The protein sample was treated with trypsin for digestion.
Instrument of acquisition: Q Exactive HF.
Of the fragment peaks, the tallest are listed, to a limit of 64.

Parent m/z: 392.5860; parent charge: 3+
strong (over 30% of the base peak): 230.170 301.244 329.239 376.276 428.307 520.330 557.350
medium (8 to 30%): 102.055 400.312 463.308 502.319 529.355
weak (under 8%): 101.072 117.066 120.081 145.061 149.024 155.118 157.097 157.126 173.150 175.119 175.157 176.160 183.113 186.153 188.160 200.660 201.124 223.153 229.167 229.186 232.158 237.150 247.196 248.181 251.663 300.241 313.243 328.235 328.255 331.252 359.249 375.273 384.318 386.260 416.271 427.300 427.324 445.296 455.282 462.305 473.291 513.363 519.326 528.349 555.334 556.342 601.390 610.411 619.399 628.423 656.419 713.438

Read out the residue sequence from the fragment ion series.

The precursor m/z of 392.5860 at charge 3+ translates to a neutral mass of 1174.736 Da.

y ladder (C-terminus first), start = water + proton (19.018):
y1 376.276: +357.258 = K(+229.16)
y2 463.308: +87.032 = S
y3 520.330: +57.022 = G
y4 619.399: +99.069 = V
Intact peptide (MH+) less the final y ion: 556.34 = a stretch that the mass alone does not identify

b series, read from the N-terminus, starting from a proton (1.007):
b1 329.239: +328.232 = V with the terminal +229.16
b2 428.307: +99.068 = V
b3 557.350: +129.043 = E
b4 656.419: +99.069 = V
b5 713.438: +57.019 = G
From the final b ion to the whole peptide (MH+ minus water): 444.29 = a gap that may be K(+229.16) + S (this step gives no order)

The peptide matched here is [TMT6plex]-VVEVGSK[TMT6plex]; its mass is calculated as 1174.733 Da.

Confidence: 0.99
Assigned peaks:
102.055  imm E
117.066  int. GS-CO
145.061  int. GS
157.097  int. VG
223.153  y2-H2O++
230.170  whole tag
232.158  y2++
251.663  y3-H2O++
301.244  a1
329.239  b1
359.249  y1-NH3
376.276  y1
400.312  a2
428.307  b2
445.296  y2-H2O
463.308  y2
502.319  y3-H2O
520.330  y3
529.355  a3
557.350  b3
601.390  y4-H2O
619.399  y4
628.423  a4
656.419  b4
713.438  b5